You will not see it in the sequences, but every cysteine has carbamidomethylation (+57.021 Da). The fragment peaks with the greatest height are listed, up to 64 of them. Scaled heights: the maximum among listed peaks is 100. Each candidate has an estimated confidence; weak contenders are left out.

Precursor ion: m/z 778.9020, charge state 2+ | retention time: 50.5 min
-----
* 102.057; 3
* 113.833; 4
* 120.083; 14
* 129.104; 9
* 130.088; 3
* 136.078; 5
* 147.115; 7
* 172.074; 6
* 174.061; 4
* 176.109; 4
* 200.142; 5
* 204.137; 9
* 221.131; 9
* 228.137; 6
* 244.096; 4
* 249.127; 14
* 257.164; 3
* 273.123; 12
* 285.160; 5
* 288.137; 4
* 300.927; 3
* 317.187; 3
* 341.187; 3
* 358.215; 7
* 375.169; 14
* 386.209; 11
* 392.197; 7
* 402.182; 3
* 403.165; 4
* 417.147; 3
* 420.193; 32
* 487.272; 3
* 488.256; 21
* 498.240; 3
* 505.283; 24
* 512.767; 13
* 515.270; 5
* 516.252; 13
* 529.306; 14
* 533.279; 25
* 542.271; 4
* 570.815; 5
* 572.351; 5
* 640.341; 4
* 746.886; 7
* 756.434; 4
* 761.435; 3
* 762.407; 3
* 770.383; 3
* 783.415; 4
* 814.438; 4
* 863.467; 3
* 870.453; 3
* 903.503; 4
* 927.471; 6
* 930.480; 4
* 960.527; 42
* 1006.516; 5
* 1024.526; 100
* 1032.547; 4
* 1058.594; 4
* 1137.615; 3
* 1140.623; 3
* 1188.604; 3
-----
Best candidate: FTGNIPGSGALM[+15.9949]TFK
Estimated probability: 0.99
Modified residues: oxidation on M12; Formula: C70H109N17O21S; Precursor mass error: +12.2 ppm; Bond coverage: 8 of 14; Protein: Oleate hydratase (RAK27_11635, A0AAW9K542); Protein positions: 385-399; Stretches of unproven order: F1-T2, G3-N4, G9-L11, M12-F14
Ion assignments: 1024.53 y10, 960.53 y10-CH4SO, 420.19 b4, 533.28 b5, 505.28 a5, 249.13 b2, 120.08 immonium F, 512.77 y10++, 516.25 b5-NH3, 273.12 int TGN, 386.21 int TGNI, 129.10 y1-H2O, 221.13 a2, 147.12 y1, 392.20 a4, 172.07 int GN, 927.47 y9, 228.14 int NI, 200.14 int NI-CO, 1006.52 y10-H2O, 285.16 int GNI, 515.27 b5-H2O, 542.27 y4, 783.42 y7, 288.14 b3-H2O, 403.17 b4-NH3, 770.38 p-NH3++, 1137.62 y11, 130.09 y1-NH3, 870.45 y8, 402.18 b4-H2O, 863.47 y9-CH4SO

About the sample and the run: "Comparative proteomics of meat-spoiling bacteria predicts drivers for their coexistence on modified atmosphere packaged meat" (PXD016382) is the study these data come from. Digestion of the proteins employed trypsin. Instrument: Q Exactive HF-X, HCD.